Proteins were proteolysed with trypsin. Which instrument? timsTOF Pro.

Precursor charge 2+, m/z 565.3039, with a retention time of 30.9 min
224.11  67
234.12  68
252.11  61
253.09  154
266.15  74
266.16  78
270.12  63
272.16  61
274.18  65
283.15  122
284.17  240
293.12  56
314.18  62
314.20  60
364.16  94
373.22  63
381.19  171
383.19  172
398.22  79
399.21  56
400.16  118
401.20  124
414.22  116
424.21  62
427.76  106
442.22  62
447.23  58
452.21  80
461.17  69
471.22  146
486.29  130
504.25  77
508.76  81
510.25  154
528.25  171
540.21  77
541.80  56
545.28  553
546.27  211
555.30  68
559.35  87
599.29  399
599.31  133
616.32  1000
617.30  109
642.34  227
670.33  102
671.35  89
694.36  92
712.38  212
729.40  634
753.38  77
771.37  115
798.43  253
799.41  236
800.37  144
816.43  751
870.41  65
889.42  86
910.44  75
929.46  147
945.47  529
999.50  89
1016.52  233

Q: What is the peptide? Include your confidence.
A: LAESLAFNHK
Confidence: near certain

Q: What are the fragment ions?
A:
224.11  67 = internal NH-CO
234.12  68 = ?
252.11  61 = internal NH
253.09  154 = ?
266.15  74 = ?
266.16  78 = y2-H2O
270.12  63 = ?
272.16  61 = internal SLA
274.18  65 = ?
283.15  122 = ?
284.17  240 = y2
293.12  56 = ?
314.18  62 = b3
314.20  60 = ?
364.16  94 = ?
373.22  63 = ?
381.19  171 = y3-NH3
383.19  172 = b4-H2O
398.22  79 = ?
399.21  56 = ?
400.16  118 = ?
401.20  124 = b4
414.22  116 = ?
424.21  62 = ?
427.76  106 = ?
442.22  62 = ?
447.23  58 = ?
452.21  80 = ?
461.17  69 = ?
471.22  146 = ?
486.29  130 = ?
504.25  77 = ?
508.76  81 = y9++
510.25  154 = ?
528.25  171 = y4-NH3
540.21  77 = ?
541.80  56 = ?
545.28  553 = y4
546.27  211 = ?
555.30  68 = ?
559.35  87 = ?
599.29  399 = y5-NH3
599.31  133 = ?
616.32  1000 = y5
617.30  109 = ?
642.34  227 = ?
670.33  102 = ?
671.35  89 = ?
694.36  92 = ?
712.38  212 = y6-NH3
729.40  634 = y6
753.38  77 = ?
771.37  115 = ?
798.43  253 = y7-H2O
799.41  236 = y7-NH3
800.37  144 = ?
816.43  751 = y7
870.41  65 = ?
889.42  86 = ?
910.44  75 = ?
929.46  147 = ?
945.47  529 = y8
999.50  89 = y9-NH3
1016.52  233 = y9

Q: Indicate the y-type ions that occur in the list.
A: y2, y4, y5, y6, y7, y8 and y9.

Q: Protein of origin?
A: Vitellogenin (LOC100136426, A0A1S3P927, Salmo salar), residues 415 to 424 (not unique: other genes encoding it, 1).

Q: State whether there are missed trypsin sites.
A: There are none.

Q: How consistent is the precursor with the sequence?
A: Theoretical m/z 565.3037; mass error +0.4 ppm.